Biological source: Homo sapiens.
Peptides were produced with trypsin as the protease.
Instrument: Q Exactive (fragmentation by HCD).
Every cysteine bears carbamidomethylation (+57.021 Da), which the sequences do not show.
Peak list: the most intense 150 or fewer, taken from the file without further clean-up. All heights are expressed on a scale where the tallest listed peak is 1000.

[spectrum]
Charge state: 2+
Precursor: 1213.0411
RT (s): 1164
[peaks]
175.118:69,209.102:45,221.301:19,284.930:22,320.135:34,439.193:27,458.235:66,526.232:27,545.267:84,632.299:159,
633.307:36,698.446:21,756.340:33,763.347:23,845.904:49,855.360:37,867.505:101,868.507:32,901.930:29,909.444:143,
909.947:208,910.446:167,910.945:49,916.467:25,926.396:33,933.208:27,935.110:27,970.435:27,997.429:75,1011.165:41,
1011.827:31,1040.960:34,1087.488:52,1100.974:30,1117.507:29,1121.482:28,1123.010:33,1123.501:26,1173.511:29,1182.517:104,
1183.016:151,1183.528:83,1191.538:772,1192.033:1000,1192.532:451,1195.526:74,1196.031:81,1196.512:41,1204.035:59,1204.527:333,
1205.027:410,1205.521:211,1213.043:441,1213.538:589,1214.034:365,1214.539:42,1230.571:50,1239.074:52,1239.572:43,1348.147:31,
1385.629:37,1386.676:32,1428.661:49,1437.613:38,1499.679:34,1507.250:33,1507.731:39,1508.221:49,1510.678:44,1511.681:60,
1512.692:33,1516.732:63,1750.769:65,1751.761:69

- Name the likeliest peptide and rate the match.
  HAETSSGGQAASSHEQAR(+0.98)SSPGER
How sure: 0.90
Not ruled out: HAETSSGGQAASSHEQ(+0.98)ARSSPGER [0.05]
Too few site-determining ions to place the modification firmly.

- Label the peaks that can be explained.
  175.118 y1, 458.235 y4, 545.267 y5, 632.299 y6, 1117.507 y10, 1428.661 y13, 1499.679 y14, 209.102 b2, 439.193 b4, 526.232 b5, 855.360 b9, 926.396 b10, 997.429 b11, 1437.613 b15, 320.135 b3-H2O, 1204.035 precursor-H2O 2+, 1204.527 precursor-NH3 2+, 1213.043 precursor 2+, 633.307 y6 13C, 1205.027 precursor-NH3 2+ 13C, 1205.521 precursor-NH3 2+ 13C2, 1213.538 precursor 2+ 13C, 1214.034 precursor 2+ 13C2, 1214.539 precursor 2+ 13C3

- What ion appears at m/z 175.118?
  At m/z 175.118 the ion is y1, which denotes the last residue (R), charge 1+.

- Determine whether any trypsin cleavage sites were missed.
  None were missed.